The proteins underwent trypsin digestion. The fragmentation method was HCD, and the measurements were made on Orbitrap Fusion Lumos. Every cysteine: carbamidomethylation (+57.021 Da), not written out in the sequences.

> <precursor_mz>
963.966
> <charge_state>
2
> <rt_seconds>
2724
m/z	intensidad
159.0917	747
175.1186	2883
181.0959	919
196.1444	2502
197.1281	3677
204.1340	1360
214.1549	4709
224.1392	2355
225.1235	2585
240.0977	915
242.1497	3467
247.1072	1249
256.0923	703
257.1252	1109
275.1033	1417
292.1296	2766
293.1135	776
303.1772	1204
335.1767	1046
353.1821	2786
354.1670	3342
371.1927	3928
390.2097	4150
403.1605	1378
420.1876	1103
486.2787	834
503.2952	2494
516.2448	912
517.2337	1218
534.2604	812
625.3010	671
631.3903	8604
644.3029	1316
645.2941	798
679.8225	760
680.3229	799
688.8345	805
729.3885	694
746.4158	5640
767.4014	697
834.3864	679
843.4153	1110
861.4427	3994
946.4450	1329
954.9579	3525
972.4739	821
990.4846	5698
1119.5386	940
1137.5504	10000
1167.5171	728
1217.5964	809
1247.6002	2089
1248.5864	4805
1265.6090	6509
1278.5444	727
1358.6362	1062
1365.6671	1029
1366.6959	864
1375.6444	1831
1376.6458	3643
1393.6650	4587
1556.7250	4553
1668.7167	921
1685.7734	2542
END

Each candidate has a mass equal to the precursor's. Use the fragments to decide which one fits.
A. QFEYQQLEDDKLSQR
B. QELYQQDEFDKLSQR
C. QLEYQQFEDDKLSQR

Candidate C.

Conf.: 99%
Labelled peaks: y1 at 175.1186 | a2 at 214.1549 | b2-H2O at 224.1392 | b2-NH3 at 225.1235 | b2 at 242.1497 | int. QQ at 257.1252 | int. EY-H2O at 275.1033 | int. YQ at 292.1296 | int. EY at 293.1135 | y2 at 303.1772 | b3-H2O at 353.1821 | b3-NH3 at 354.1670 | b3 at 371.1927 | y3 at 390.2097 | int. YQQ at 420.1876 | y4 at 503.2952 | b4-H2O at 516.2448 | b4-NH3 at 517.2337 | b4 at 534.2604 | y5 at 631.3903 | b5-H2O at 644.3029 | b5-NH3 at 645.2941 | y6-NH3 at 729.3885 | y6 at 746.4158 | y13-H2O²⁺ at 834.3864 | y7 at 861.4427 | precursor-H2O²⁺ at 954.9579 | y8-H2O at 972.4739 | y8 at 990.4846 | y9-H2O at 1119.5386 | y9 at 1137.5504 | y10-H2O at 1247.6002 | y10-NH3 at 1248.5864 | y10 at 1265.6090 | y11-NH3 at 1376.6458 | y11 at 1393.6650 | y12 at 1556.7250 | y13 at 1685.7734